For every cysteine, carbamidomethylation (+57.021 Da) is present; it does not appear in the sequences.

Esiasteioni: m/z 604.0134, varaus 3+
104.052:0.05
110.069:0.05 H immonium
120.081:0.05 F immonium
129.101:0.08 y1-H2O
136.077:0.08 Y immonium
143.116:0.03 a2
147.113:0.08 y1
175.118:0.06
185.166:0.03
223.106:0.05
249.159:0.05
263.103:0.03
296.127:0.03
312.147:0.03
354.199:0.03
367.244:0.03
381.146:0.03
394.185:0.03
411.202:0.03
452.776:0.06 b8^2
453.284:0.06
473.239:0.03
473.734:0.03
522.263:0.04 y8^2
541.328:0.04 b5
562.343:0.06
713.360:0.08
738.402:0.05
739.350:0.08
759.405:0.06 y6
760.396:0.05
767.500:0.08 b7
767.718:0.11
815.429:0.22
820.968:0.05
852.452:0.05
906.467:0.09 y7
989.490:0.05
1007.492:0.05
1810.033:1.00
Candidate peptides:
- IGLKEIIHFASYYKK, probability 0.90
PTMs: none; Formula: C88H136N20O21; Monoisotopic mass: 1809.0189 Da; Bond coverage: 5 of 14; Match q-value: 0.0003; Precursor neutral mass: 1809.018 Da

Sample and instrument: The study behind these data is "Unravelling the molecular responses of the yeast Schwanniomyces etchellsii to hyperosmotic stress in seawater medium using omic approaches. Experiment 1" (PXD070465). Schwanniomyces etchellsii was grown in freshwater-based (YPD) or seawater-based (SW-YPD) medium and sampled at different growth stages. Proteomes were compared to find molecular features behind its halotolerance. Recorded for this sample: organism: Schwanniomyces etchellsii; strain: CECT 11406; material: yeast cells. The digestion used trypsin. MS used: TripleTOF 6600+.